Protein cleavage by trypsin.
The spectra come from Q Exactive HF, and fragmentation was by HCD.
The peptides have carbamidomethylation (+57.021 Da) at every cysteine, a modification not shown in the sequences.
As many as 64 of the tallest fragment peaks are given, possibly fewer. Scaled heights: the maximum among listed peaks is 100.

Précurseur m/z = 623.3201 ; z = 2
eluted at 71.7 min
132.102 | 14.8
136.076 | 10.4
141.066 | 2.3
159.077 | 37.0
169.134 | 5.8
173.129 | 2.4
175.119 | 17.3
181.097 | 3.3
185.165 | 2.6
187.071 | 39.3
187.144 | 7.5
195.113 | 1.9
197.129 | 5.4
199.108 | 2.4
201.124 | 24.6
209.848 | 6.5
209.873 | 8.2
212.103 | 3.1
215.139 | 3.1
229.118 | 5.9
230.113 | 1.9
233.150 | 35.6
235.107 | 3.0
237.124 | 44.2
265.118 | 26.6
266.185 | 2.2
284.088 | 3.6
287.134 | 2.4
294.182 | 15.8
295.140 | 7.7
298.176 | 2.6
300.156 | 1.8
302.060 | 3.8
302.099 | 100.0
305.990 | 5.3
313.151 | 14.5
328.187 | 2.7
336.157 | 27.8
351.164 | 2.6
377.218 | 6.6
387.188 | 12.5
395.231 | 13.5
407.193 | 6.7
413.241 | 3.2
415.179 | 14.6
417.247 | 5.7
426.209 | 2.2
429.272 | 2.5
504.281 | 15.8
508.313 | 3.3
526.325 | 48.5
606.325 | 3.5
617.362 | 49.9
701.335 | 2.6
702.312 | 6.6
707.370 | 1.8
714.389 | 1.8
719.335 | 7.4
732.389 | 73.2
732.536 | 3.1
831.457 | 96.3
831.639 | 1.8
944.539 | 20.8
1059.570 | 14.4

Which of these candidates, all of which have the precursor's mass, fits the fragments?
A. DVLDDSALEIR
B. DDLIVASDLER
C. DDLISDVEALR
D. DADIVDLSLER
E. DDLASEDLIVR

D
Matched b and y ions by option: 3 for A, 2 for B, 2 for C, 11 for D and 3 for E.

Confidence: 0.99
Fragment assignments:
  175.119 y1
  417.247 y3
  504.281 y4
  617.362 y5
  732.389 y6
  831.457 y7
  944.539 y8
  1059.570 y9
  187.071 b2
  302.099 b3
  415.179 b4
  287.134 y2-NH3
  284.088 b3-H2O
  159.077 a2
  387.188 a4
  173.129 int(LS-CO)
  201.124 int(LS)
  229.118 int(DI)
  300.156 int(ADI)
  328.187 int(DIV)
Probably co-isolated: TYAAPTNPPVTI/2 at m/z 622.83, with y1 132.102, y2 233.150, b2 265.118, b3 336.157, b4 407.193, y4 429.272, y5 526.325, b7 719.335